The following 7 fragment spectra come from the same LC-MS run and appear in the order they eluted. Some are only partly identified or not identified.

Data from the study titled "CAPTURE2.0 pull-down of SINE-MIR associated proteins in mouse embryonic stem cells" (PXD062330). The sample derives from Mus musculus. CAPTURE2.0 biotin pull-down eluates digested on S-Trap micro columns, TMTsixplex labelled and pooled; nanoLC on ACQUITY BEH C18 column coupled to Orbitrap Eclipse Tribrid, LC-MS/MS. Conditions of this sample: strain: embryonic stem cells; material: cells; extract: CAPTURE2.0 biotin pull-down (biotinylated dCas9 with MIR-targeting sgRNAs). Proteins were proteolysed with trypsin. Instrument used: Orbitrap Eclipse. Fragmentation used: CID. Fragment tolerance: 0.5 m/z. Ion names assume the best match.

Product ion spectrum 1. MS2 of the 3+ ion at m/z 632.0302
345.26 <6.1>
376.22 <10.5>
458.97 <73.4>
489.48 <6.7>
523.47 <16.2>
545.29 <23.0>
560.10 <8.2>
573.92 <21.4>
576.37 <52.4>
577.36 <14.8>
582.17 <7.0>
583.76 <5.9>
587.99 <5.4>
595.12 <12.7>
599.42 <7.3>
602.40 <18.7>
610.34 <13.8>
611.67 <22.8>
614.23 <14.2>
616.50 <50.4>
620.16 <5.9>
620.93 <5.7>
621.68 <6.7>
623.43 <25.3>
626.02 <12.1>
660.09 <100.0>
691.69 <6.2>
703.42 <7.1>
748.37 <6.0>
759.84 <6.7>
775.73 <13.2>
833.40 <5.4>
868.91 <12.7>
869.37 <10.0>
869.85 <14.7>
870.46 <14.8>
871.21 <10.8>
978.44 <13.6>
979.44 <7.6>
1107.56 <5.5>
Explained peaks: 376.22 -> y1 +K[TMT6plex]; 576.37 -> y3 +SL; 748.37 -> y5 +GN[Deamidated]; 978.44 -> y7 +ET; 775.73 -> y10^2+ +K[TMT6plex]VD; 345.26 -> b1 +[TMT6plex]-D; 458.97 -> b4^2+ +K[TMT6plex]VD; 523.47 -> b5^2+ +E; 573.92 -> b6^2+ +T; 602.40 -> b7^2+ +G; 660.09 -> b8^2+ +N[Deamidated]; 703.42 -> b9^2+ +S; 759.84 -> b10^2+ +L; 587.99 -> y9-H2O^2+; 626.02 -> p-H2O^3+; 577.36 -> y3 iso1; 979.44 -> y7 iso1
Putative peptide: [TMT6plex]-DK[TMT6plex]VDETGN[Deamidated]SLK[TMT6plex] (confident, 99%)

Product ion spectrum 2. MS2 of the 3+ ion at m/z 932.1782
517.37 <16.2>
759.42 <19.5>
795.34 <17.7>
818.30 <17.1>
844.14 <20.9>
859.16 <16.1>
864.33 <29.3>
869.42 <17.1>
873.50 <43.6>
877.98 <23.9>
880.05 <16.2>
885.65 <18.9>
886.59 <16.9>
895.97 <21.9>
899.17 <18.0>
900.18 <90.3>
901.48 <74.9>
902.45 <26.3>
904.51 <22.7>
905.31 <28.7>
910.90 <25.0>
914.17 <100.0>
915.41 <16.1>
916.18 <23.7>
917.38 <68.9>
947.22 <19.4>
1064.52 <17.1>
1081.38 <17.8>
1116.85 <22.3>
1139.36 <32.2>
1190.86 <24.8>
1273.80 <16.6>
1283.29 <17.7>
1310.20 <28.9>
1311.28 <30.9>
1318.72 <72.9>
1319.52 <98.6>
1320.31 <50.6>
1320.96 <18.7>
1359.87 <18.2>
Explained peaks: 901.48 -> y9; 1359.87 -> y11 +TK[TMT6plex]; 859.16 -> y14^2+ +MLI; 759.42 -> b5; 873.50 -> b6 +N; 947.22 -> b13^2+; 1310.20 -> b21^2+; 517.37 -> y5 or b3; 1139.36 -> y19^2+ or b17^2+; 902.45 -> y9 iso1
Putative peptide: [TMT6plex]-TGEEINFGMLITK[TMT6plex]PASEGATLR as its M+1 isotope (probable, 90%)

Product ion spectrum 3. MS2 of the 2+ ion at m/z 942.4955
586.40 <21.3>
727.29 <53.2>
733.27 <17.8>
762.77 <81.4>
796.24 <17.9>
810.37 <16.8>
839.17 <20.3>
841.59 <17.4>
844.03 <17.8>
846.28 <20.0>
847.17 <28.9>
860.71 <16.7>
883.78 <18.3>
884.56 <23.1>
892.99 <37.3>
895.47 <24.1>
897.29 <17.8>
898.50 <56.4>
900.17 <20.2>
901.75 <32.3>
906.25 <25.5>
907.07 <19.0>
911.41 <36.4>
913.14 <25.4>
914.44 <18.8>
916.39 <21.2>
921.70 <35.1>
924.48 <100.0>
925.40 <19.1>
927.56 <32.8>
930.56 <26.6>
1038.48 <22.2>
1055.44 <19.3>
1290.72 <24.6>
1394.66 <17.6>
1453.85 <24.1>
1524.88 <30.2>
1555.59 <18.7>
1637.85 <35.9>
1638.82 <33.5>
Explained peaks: 924.48 -> y8; 586.40 -> b4; 733.27 -> b5 +F; 1637.85 -> b13; 925.40 -> y8 iso1; 1638.82 -> b13 iso1
Putative peptide: [TMT6plex]-VGEAFIIFATDEDAR as its M+1 isotope (unlikely, 20%); [TMT6plex]-M[Oxidation]LQDLHAEQERLR (unlikely, 15%)

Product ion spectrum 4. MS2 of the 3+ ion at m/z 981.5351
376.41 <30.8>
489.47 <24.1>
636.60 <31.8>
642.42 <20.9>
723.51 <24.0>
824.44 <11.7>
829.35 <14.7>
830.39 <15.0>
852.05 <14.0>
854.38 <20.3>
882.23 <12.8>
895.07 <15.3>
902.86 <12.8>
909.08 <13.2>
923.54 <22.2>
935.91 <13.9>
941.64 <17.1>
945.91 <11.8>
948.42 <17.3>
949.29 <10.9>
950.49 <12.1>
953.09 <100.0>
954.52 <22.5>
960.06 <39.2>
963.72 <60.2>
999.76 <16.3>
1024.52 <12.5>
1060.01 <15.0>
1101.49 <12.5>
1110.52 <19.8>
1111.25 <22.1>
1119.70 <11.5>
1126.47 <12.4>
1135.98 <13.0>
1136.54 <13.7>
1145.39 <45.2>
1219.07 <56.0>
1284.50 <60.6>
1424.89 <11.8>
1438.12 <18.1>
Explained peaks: 376.41 -> y1 +K[TMT6plex]; 489.47 -> y2 +L; 636.60 -> y3 +F; 723.51 -> y4 +S; 824.44 -> y5 +T; 1024.52 -> y7 +AE; 642.42 -> b4; 854.38 -> b6 +PD; 829.35 -> b15^2+; 1060.01 -> b19^2+; 1110.52 -> b20^2+ +T; 950.49 -> b17-H2O^2+; 923.54 -> a7; 1119.70 -> b9 or y8-H2O
Putative peptide: [TMT6plex]-VPSEPDPPAPLAEGAFLAETSFLK[TMT6plex] as its M+1 isotope (probable, 90%)

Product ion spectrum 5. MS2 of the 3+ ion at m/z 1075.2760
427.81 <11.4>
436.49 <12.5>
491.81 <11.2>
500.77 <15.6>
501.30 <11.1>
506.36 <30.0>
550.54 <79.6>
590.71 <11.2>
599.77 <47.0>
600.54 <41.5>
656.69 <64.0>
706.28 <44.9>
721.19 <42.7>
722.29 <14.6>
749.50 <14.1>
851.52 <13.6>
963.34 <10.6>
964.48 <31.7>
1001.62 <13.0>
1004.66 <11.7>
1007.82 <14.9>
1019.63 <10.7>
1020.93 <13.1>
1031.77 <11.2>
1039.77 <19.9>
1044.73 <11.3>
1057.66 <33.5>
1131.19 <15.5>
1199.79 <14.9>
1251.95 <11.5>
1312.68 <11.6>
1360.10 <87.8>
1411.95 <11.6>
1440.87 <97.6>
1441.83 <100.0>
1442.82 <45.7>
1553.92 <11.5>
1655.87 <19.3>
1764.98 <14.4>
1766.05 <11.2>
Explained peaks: 851.52 -> y5; 964.48 -> y6 +L; 1440.87 -> y10; 721.19 -> y10^2+; 1553.92 -> y11 +L; 1360.10 -> y23^2+; 506.36 -> b2 +[TMT6plex]-YL; 1001.62 -> b7; 501.30 -> b7^2+; 1199.79 -> b9 +VV; 1312.68 -> b10 +L; 1411.95 -> b11 +V; 1251.95 -> b21^2+; 1441.83 -> y10 iso1
Putative peptide: [TMT6plex]-YLPPATQ[Deamidated]VVLVSATLPHEILEMTNK[TMT6plex] (possible, 45%); [TMT6plex]-YLPPATQVVLVSATLPHEILEMTNK[TMT6plex] as its M+1 isotope (possible, 40%)

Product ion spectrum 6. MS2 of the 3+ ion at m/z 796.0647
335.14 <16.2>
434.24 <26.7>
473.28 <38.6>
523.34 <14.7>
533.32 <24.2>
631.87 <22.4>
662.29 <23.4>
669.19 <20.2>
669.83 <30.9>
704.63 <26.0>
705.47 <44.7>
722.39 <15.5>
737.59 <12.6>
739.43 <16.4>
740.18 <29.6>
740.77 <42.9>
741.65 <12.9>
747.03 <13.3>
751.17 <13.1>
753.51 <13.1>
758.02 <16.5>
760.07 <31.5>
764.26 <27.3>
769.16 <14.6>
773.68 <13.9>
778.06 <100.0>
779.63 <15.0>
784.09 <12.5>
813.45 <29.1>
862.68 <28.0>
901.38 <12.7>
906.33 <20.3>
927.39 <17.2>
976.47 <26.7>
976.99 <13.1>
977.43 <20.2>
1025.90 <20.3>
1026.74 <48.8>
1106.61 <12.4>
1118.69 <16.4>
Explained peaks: 335.14 -> y2 +C[Carbamidomethyl]R; 434.24 -> y3 +V; 533.32 -> y4 +V; 662.29 -> y5 +E; 906.33 -> y7 +LM; 473.28 -> b2 +[TMT6plex]-EN; 901.38 -> b6; 669.83 -> b10^2+; 740.77 -> b12^2+ +AA; 862.68 -> b14^2+ +LM; 976.47 -> b16^2+ +EV; 1025.90 -> b17^2+ +V; 631.87 -> b9-H2O^2+
Putative peptide: [TMT6plex]-ENMAIIESYGAALMEVVC[Carbamidomethyl]R as its M+1 isotope (probable, 90%)

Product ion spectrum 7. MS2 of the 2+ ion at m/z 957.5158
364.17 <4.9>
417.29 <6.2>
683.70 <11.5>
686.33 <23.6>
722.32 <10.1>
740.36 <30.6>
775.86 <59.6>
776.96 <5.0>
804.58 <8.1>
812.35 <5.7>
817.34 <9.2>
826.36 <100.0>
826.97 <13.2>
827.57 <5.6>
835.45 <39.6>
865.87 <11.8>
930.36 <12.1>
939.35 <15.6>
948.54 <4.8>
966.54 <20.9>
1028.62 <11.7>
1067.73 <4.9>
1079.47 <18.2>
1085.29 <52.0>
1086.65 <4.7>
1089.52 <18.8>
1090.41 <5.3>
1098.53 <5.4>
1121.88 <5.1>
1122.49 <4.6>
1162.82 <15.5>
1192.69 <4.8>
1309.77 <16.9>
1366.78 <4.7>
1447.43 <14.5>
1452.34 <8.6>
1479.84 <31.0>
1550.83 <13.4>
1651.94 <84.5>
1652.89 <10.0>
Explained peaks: 364.17 -> y3 +TPF; 1079.47 -> y10; 1192.69 -> y11 +I; 722.32 -> b4; 835.45 -> b5 +I; 966.54 -> b6 +M; 1162.82 -> b8 +PV; 1309.77 -> b9 +F; 1366.78 -> b10 +G; 1479.84 -> b11 +I; 1550.83 -> b12 +A; 1651.94 -> b13 +T; 417.29 -> y4-H2O; 817.34 -> b5-H2O; 1652.89 -> b13 iso1
Putative peptide: [TMT6plex]-YETVIMPVFGIATPF (confident, 99%)